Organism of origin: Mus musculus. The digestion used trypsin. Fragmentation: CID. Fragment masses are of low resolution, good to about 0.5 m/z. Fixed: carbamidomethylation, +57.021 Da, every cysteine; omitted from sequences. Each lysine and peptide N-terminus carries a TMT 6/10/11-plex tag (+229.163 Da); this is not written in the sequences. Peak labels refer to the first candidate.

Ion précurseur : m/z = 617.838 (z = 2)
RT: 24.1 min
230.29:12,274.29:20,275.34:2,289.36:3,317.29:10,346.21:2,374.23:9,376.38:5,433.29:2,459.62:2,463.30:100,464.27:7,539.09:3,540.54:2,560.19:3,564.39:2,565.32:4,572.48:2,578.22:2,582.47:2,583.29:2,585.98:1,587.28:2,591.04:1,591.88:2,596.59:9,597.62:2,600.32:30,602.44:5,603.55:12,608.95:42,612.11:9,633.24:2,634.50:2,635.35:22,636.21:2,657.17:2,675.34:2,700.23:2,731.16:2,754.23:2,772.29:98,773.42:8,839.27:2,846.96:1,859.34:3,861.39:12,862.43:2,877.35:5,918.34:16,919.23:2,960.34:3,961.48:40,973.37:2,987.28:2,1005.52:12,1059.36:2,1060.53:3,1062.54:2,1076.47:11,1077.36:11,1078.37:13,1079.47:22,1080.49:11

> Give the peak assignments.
{"y1": 376.38, "y2": 463.30, "y3": 578.22, "y4": 635.35, "y6": 861.39, "y7": 918.34, "b1": 317.29, "b2": 374.23, "b4": 600.32, "b5": 657.17, "b6": 772.29, "b7": 859.34, "y3-H2O": 560.19, "b4-H2O": 582.47, "b6-H2O": 754.23, "a1": 289.36, "parent-H2O^2+": 608.95, "y2 isotope": 464.27, "y4 isotope": 636.21, "b6 isotope": 773.42, "y6 isotope": 862.43, "y7 isotope": 919.23}

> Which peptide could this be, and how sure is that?
SGPEGDSK (confident)

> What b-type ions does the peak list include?
b1, b2, b4, b5, b6 and b7.

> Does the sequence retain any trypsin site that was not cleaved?
Zero.